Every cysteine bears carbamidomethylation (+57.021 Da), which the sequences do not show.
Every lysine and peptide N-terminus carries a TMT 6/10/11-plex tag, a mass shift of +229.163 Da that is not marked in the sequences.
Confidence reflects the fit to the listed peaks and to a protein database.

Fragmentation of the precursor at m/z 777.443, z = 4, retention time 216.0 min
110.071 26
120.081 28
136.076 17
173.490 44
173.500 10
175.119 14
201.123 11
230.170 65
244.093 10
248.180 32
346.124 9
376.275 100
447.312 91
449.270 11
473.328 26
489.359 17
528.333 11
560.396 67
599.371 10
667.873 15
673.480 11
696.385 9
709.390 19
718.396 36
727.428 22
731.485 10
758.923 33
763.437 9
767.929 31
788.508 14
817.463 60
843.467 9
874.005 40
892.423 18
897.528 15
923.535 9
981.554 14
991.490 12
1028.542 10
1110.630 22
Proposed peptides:
1) GAGIAQVAAATGHTVVLVDQTEDILAK: firm, 99%
Modified residues: only the fixed ones
Chemical formula: C131[13C]8H234N34[15N]2O43
Calculated monoisotopic mass: 3105.7440 Da
Share of listed intensity explained: 69%
Bond coverage: 15 of 26
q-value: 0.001
Source protein: Hydroxyacyl-coenzyme A dehydrogenase, mitochondrial (HADH, P00348)
Protein positions: 39-65
Precursor neutral mass: 3105.743 Da
Termini: one end was not made by the enzyme
Identified fragments: 110.07 imm(H); 201.12 internal-TV; 230.17 tag ion; 244.09 internal-DQ; 346.12 internal-TED; 376.28 y1; 447.31 y2; 528.33 b4; 560.40 y3; 599.37 b5; 667.87 b13(2+); 673.48 y4; 709.39 b14-H2O(2+); 718.40 b14(2+); 727.43 b6; 758.92 b15-H2O(2+); 767.93 b15(2+); 788.51 y5; 817.46 b16(2+); 874.01 b17(2+); 897.53 b8; 923.54 b18(2+)

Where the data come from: Taxonomy: Sus scrofa domesticus. The study asks how low cumulative doses of doxorubicin affect the myocardium of pigs with pre-existing left ventricular pressure overload from aortic banding. Sixteen pigs were split into control, doxorubicin, banding and banding plus doxorubicin groups, and the heart tissue was analysed by TMT10plex quantitative proteomics, with groups mixed within each multiplex run. Myocardial proteins were digested with trypsin on 30K filters and labelled with TMT10plex. Peptides were separated on a 50 cm C18 nano-column with a 300 min gradient and analysed on an Orbitrap Fusion by DDA with HCD fragmentation. Sample conditions: strain: Large White; material: myocardial tissue. Cleaved with trypsin. Acquired on Orbitrap Fusion with HCD.